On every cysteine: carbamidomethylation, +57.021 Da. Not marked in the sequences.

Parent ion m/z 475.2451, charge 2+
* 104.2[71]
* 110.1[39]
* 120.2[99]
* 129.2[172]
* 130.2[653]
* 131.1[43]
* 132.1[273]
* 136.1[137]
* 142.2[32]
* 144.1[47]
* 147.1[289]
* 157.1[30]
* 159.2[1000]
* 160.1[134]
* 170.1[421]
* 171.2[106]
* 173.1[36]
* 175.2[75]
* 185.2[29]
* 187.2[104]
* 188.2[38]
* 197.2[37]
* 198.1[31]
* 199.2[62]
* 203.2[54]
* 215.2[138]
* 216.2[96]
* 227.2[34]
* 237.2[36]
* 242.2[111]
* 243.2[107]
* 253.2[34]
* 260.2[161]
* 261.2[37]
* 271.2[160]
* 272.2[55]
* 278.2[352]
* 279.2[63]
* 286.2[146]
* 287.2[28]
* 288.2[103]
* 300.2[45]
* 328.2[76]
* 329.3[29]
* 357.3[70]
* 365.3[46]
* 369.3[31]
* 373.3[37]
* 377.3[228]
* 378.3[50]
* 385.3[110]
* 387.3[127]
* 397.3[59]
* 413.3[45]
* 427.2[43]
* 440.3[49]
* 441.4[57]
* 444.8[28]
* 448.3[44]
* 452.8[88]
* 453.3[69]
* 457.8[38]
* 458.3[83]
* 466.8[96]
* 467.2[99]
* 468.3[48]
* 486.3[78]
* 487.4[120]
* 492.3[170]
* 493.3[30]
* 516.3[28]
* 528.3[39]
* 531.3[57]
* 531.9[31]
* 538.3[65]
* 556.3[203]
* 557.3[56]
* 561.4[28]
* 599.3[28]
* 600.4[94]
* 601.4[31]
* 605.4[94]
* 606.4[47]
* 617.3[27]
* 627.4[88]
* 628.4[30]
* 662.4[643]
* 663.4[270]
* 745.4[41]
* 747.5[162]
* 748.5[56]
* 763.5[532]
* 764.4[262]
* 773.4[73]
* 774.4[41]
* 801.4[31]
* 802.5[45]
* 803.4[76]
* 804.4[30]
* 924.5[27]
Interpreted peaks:
| m/z | ion |
|---|---|
| 147.1 | y1 |
| 278.2 | y2 |
| 377.3 | y3 |
| 492.3 | y4 |
| 605.4 | y5 |
| 662.4 | y6 |
| 763.5 | y7 |
| 288.2 | b2 |
| 458.3 | b4 |
| 803.4 | b7 |
| 129.2 | y1-H2O |
| 130.2 | y1-NH3 |
| 745.4 | y7-H2O |
| 440.3 | b4-H2O |
| 260.2 | a2 or y2-H2O |
| 104.2 | immonium M |
| 378.3 | y3 M+1 |
| 493.3 | y4 M+1 |
| 606.4 | y5 M+1 |
| 663.4 | y6 M+1 |
| 764.4 | y7 M+1 |
| 804.4 | b7 M+1 |
Likeliest peptide: WTGIDVMK [99%]
Mods: none | Chemical formula: C43H68N10O12S | Precursor error: +1.8 ppm | Explained intensity: 40% | Species: Nitrosopumilus maritimus

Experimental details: The sample was sourced from Nitrosopumilus maritimus SCM1. The study asks how growth temperature and iron availability interact to shape iron requirements and iron use efficiency in the marine ammonia-oxidizing archaeon Nitrosopumilus maritimus SCM1. Cultures were grown at 23, 27 and 32 °C under low-iron (250 nM) and high-iron (1.25 µM) conditions, and whole-cell proteomes were compared. Experimental condition: strain: SCM1; material: whole cells; medium: trace metal clean medium with 1 mM ammonia. The digest was prepared with trypsin. The peptides were measured on Orbitrap Fusion. Expect fragment mass errors of up to 0.5 m/z.